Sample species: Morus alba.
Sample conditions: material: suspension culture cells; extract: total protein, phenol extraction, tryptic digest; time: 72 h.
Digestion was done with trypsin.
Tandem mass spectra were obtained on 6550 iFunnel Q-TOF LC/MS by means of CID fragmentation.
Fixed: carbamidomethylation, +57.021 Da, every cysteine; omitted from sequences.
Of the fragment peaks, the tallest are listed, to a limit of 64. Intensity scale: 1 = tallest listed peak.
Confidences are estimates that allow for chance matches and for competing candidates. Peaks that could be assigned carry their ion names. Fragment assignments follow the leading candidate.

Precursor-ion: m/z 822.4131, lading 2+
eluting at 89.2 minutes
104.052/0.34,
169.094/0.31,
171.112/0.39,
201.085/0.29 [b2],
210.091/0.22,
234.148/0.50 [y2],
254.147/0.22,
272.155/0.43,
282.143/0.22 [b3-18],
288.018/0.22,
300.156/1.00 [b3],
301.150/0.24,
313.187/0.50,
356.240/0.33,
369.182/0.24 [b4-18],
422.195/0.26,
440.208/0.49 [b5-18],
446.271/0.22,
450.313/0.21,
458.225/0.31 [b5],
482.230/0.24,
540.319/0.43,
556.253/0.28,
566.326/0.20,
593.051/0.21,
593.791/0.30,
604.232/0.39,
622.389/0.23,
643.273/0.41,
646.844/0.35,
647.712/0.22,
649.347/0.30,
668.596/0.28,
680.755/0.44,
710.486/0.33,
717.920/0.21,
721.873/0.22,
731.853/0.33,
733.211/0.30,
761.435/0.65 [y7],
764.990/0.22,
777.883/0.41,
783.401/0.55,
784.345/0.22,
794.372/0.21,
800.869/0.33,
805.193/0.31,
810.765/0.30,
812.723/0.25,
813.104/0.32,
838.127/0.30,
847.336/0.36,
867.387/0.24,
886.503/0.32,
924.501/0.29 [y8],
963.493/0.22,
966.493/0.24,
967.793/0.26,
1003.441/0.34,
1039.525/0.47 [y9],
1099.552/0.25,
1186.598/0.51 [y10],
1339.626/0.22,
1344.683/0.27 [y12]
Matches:
* EAVSAFDYIETALSK (0.99)
Elemental formula: C74H114N16O26
Monoisotopic mass: 1642.8090 Da
Precursor mass error: +1.6 ppm
Bonds covered: 7 of 14
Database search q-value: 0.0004
Observed mass: 1642.812 Da